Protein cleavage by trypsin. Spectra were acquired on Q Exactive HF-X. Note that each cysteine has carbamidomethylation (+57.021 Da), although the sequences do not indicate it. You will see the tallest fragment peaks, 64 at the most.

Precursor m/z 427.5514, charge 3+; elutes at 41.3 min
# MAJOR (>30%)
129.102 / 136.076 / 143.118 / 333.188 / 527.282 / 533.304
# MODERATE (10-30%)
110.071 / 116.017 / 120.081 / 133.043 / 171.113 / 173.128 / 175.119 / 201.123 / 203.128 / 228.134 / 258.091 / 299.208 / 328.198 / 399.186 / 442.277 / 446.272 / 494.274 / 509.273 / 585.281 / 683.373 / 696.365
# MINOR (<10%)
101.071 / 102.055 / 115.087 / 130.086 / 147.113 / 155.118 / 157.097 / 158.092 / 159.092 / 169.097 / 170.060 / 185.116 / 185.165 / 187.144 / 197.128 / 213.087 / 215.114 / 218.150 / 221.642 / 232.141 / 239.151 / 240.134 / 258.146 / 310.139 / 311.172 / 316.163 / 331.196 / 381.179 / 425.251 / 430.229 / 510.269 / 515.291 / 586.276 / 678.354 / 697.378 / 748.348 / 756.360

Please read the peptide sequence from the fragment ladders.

Precursor at m/z 427.5514 and 3+, hence neutral mass 1279.632 Da.

y series, reading in from the C-terminus, initial value water plus a proton (19.018):
y1 175.119: +156.101 = R
y2 232.141: +57.022 = G
y3 333.188: +101.047 = T
y4 446.272: +113.084 = L/I
y5 533.304: +87.032 = S
y6 696.365: +163.061 = Y
From the last y ion to the whole peptide (MH+): 584.27 = a stretch that the mass alone does not identify

The b ions, taken from the N-terminus, build up from a proton (1.007):
b? 328.198: +327.191 = a stretch that the mass alone does not identify
b? 425.251: +97.053 = P
b? 585.281: +160.030 = C(+57.02)
b? 748.348: +163.067 = Y

These singly charged ions give only part of the sequence: <327.191>PCYSLTGR. Any L could be I.

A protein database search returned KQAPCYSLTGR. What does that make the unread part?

The gap of 327.191 is KQA, calculated 327.191.
Total: 1279.634 Da calculated, 1279.632 Da from the precursor.

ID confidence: confident, 99%
Labelled peaks:
m/z 136.076: imm. Y
m/z 533.304: y5
m/z 333.188: y3
m/z 446.272: y4
m/z 585.281: b5
m/z 175.119: y1
m/z 696.365: y6
m/z 328.198: b3
m/z 133.043: imm. C(cam)
m/z 120.081: b2-H2O 2+
m/z 232.141: y2
m/z 316.163: y3-NH3
m/z 158.092: y1-NH3
m/z 425.251: b4
m/z 240.134: b2-NH3
m/z 311.172: b3-NH3
m/z 215.114: y2-NH3
m/z 748.348: b6
m/z 101.071: imm. Q
m/z 678.354: y6-H2O
m/z 239.151: b2-H2O
m/z 515.291: y5-H2O
Further peaks fit a co-eluting peptide: AVGVPPDAK (2+, m/z 427.24): y1 147.113, b2 171.113, y2 218.150, b3 228.134, y4 430.229, y5 527.282, y7 683.373